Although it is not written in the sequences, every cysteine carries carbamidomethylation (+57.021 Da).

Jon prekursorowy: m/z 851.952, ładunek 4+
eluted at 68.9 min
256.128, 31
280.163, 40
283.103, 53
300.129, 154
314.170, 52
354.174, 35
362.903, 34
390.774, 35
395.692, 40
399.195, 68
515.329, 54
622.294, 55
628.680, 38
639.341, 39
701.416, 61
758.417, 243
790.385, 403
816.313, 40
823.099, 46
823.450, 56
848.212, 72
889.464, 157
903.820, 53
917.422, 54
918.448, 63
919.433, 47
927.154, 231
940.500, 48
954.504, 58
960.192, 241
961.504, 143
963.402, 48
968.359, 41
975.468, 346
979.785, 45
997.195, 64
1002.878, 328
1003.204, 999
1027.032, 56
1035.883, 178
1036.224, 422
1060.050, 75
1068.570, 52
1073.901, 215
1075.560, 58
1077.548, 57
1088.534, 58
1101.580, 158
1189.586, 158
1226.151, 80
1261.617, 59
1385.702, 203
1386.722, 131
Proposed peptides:
1. NANVQVAQLPAQGRRLGNGVQCLAMGWGLLGR (fairly high)
PTMs: only the fixed ones
Protein: Neutrophil elastase (ELANE, P08246)
Location: 130-161
Neutral mass: 3403.779 Da
Peaks accounted for:
283.103	b3-NH3
300.129	b3
354.174	int. PAQG
399.195	b4
515.329	y5
701.416	y6
758.417	y7
823.099	y23+++
889.464	y8
927.154	y26+++
960.192	y27+++
1002.878	y28+++
1003.204	y28+++ iso1
1035.883	y29+++
1036.224	y29+++ iso1
1073.901	y30+++
1077.548	b31+++

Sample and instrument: Source organism: Homo sapiens. Sample conditions: material: urine; method: MStern blot, Q Exactive, 75 min gradient, DDA. The experiment used HCD for fragmentation.